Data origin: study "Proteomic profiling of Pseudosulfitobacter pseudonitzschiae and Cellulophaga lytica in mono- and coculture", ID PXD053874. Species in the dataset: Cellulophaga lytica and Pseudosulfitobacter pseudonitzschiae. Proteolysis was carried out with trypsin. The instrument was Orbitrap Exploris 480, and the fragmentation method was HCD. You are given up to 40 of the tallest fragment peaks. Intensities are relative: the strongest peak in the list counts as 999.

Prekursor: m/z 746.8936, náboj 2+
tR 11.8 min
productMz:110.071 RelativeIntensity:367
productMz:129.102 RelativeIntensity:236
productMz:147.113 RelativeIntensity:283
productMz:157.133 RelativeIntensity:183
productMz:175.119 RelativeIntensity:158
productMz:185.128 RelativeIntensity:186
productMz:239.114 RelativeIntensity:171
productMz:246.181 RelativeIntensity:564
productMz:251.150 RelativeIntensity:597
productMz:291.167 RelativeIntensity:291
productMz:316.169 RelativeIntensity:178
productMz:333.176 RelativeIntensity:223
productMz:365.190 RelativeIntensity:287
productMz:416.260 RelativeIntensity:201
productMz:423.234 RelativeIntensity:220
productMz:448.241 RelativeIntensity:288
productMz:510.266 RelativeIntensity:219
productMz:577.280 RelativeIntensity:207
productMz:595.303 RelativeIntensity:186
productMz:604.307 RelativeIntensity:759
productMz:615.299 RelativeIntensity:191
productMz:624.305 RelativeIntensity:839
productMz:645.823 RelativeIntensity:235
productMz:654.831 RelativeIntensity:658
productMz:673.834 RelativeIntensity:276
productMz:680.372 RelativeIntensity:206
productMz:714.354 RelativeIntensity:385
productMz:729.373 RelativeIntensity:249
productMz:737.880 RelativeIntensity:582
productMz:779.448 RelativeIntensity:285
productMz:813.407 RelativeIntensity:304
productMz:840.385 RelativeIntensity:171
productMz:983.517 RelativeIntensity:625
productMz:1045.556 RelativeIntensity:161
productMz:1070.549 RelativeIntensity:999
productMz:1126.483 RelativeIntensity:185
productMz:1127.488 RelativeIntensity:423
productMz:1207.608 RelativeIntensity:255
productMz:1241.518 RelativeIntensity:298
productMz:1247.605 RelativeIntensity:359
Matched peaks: 147.11 y1; 246.18 y2; 448.24 y4; 577.28 y5; 813.41 y7; 983.52 y9; 1070.55 y10; 1207.61 y11; 604.31 y11(2+); 654.83 y12(2+); 185.13 b2; 423.23 b4; 510.27 b5; 680.37 b7; 779.45 b8; 1045.56 b10; 1247.61 b12; 624.31 b12(2+); 673.83 b13(2+); 129.10 y1-H2O; 595.30 y11-H2O(2+); 645.82 y12-H2O(2+); 615.30 b12-H2O(2+); 157.13 a2; 737.88 precursor-H2O(2+); 239.11 int. TH; 110.07 imm(H)
Candidate: ALTHSGLVHESDVK (confidence 99%)
Modified residues: none; Formula: C64H105N19O22; Calculated monoisotopic mass: 1491.7682 Da; Precursor mass error: +3.0 ppm; Explained intensity: 73%; From protein: Large ribosomal subunit protein bL35 (rpmI, F0RHF6); Cleavage: one end was not made by the enzyme; Residues whose order the peaks leave open: A1-L2, G6-L7, S11-D12